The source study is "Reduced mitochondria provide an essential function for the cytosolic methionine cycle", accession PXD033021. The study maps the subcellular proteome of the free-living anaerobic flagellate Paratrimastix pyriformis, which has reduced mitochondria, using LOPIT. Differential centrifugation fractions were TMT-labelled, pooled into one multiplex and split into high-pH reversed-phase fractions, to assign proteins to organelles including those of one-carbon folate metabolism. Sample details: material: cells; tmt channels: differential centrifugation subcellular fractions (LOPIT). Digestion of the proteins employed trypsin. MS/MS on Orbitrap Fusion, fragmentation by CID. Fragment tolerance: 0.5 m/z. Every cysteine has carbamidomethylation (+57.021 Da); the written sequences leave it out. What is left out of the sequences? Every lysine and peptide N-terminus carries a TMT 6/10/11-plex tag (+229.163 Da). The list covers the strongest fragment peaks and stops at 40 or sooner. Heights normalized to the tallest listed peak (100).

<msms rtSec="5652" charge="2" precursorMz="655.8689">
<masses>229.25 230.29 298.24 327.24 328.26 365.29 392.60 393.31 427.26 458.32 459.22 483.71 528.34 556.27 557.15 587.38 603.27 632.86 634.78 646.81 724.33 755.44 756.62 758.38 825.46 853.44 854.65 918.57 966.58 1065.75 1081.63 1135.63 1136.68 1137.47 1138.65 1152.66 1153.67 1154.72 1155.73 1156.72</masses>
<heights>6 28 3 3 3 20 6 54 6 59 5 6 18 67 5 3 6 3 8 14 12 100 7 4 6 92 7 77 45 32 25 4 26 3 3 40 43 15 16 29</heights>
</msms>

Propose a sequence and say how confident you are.
YYPAELVAR
P(correct): 0.99
Other candidates: nothing close

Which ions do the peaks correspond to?
y2-NH3 (229.25), y3-H2O (327.24), y3-NH3 (328.26), a1 (365.29), b1 (393.31), y4 (458.32), y4+i (459.22), a2 (528.34), b2 (556.27), b2+i (557.15), y5 (587.38), p-H2O(2+) (646.81), b4 (724.33), y7 (755.44), y7+i (756.62), a5 (825.46), b5 (853.44), y8 (918.57), b6 (966.58), b7 (1065.75), b8 (1136.68)